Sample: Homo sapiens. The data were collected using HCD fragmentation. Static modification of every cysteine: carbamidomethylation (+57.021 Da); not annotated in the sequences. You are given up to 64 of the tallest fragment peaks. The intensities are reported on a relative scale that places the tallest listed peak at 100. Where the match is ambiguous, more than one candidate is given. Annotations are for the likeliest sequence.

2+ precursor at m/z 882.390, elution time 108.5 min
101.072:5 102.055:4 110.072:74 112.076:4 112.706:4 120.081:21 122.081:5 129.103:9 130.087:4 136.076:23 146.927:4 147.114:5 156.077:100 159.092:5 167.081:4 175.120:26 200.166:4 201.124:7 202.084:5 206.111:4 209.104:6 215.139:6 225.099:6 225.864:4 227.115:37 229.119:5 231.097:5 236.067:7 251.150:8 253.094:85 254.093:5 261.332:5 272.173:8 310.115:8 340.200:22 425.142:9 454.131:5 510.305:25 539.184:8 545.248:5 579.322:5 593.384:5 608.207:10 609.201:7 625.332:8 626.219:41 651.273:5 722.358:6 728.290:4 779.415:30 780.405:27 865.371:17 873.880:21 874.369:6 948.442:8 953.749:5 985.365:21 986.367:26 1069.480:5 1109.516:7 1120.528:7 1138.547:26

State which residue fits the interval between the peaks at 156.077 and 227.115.
A residue mass of 71.037, that of alanine (A), matches the observed gap of 71.038.

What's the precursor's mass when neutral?
Evaluating 2 × (m/z − 1.00728) gives 1762.765 Da.

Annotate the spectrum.
156.077 -> y1+ +H | 227.115 -> y2+ +A | 340.200 -> y3+ +L | 510.305 -> y5+ +GI | 625.332 -> y6+ +N[Deamidated] | 779.415 -> y8+ +GP | 1138.547 -> y11+ +PFD | 253.094 -> b2+ +DH | 310.115 -> b3+ +G | 425.142 -> b4+ +D | 539.184 -> b5+ +N | 626.219 -> b6+ +S | 985.365 -> b9+ +PFD | 209.104 -> y2-H2O+ | 608.207 -> b6-H2O+ | 225.099 -> a2+ | 873.880 -> parent-NH3++ | 202.084 -> int. NS | 110.072 -> imm. H | 120.081 -> imm. F

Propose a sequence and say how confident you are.
DHGDNSPFDGPN[Deamidated]GILAH
Certainty: 99%

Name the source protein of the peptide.
Neutrophil collagenase (MMP8, P22894), residues 166 to 182.